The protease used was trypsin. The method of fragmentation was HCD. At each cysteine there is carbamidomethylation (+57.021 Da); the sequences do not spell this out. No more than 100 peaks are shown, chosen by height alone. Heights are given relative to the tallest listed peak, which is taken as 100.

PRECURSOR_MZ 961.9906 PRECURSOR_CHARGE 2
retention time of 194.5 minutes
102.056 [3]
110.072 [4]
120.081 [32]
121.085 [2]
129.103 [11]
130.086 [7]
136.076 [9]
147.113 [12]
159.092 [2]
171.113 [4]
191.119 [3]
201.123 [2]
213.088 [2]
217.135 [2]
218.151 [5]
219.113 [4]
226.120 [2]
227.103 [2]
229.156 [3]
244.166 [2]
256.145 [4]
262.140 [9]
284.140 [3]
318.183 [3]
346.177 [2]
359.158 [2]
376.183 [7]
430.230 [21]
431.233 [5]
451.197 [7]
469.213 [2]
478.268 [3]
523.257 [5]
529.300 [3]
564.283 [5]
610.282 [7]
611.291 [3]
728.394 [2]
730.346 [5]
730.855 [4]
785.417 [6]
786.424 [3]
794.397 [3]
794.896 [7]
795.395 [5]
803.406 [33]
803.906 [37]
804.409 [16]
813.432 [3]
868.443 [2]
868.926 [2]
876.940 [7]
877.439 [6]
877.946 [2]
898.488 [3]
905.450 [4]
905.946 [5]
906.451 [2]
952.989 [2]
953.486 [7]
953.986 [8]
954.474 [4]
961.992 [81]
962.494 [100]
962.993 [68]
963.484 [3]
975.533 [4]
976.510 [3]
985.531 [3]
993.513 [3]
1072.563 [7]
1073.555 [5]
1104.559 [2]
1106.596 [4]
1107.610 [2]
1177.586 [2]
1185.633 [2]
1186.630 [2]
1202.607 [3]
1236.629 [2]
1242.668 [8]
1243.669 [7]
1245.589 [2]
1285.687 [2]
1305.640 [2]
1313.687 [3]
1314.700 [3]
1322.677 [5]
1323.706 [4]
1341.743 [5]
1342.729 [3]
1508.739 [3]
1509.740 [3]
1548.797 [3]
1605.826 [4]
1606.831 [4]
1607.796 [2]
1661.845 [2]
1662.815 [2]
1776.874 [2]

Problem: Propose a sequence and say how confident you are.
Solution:
- IGFPWSEIRNISFNDK | very strong

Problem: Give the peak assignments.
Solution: 102.056 imm. E; 120.081 imm. F; 121.085 imm. F+i; 129.103 y1-H2O; 130.086 y1-NH3; 147.113 y1; 159.092 imm. W; 171.113 b2; 201.123 int(IS); 256.145 int(PW-CO); 262.140 y2; 284.140 int(PW); 318.183 b3; 359.158 y3-NH3; 376.183 y3; 523.257 y4; 610.282 y5; 611.291 y5+i; 794.397 y13-H2O(2+); 794.896 y13-NH3(2+); 795.395 y13-NH3(2+)+i; 803.406 y13(2+); 803.906 y13(2+)+i; 804.409 y13(2+)+2i; 876.940 y14(2+); 877.439 y14(2+)+i; 877.946 y14(2+)+2i; 905.450 y15(2+); 905.946 y15(2+)+i; 906.451 y15(2+)+2i; 952.989 prec-H2O(2+); 953.486 prec-NH3(2+); 953.986 prec-NH3(2+)+i; 961.992 prec(2+); 962.494 prec(2+)+i; 962.993 prec(2+)+2i; 993.513 y8; 1106.596 y9; 1305.640 y11-NH3; 1322.677 y11; 1508.739 y12; 1509.740 y12+i; 1661.845 b14; 1776.874 b15

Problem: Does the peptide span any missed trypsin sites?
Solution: The enzyme failed to cut after R9, giving a count of 1.

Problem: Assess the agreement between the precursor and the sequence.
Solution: Taking 961.9916 as the calculated m/z, the error equals -1.0 ppm.

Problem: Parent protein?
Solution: Moesin (MSN, P26038), residues 238 to 253 (other genes whose proteins hold it: 2).

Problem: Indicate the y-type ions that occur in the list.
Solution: y1, y2, y3, y4, y5, y8, y9, y11, y12, y13, y14 and y15.